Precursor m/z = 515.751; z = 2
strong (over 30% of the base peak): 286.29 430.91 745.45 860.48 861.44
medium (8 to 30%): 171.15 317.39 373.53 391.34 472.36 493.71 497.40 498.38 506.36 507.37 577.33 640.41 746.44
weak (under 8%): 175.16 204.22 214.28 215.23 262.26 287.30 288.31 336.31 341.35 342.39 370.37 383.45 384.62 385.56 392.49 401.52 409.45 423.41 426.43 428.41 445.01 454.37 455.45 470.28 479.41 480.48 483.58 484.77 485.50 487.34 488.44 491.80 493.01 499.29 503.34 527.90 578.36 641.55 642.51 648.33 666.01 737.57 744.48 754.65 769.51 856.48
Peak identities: 175.16: y1 +R, 262.26: y2 +S, 391.34: y3 +E, 577.33: y4 +W, 648.33: y5 +A, 745.45: y6 +P, 373.53: y6++, 860.48: y7 +D, 430.91: y7++, 171.15: b2 +AV, 286.29: b3 +D, 454.37: b5 +PA, 640.41: b6 +W, 769.51: b7 +E, 856.48: b8 +S, 392.49: y3 isotope, 455.45: b5 isotope, 578.36: y4 isotope, 746.44: y6 isotope, 861.44: y7 isotope
First choice: AVDPAWESR [99%]
Mods: none | Formula: C45H67N13O15 | Theoretical neutral mass: 1029.4880 Da | Share of listed intensity explained: 69% | Bonds covered: 7 of 8 | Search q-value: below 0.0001 | Residues whose order the peaks leave open: A1-V2

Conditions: Organisms in this study: Bathymodiolus thermophilus and Bathymodiolus azoricus. Sample details: material: gill tissue. For digestion, trypsin was used. The fragment scans are low resolution (about ±0.5 m/z).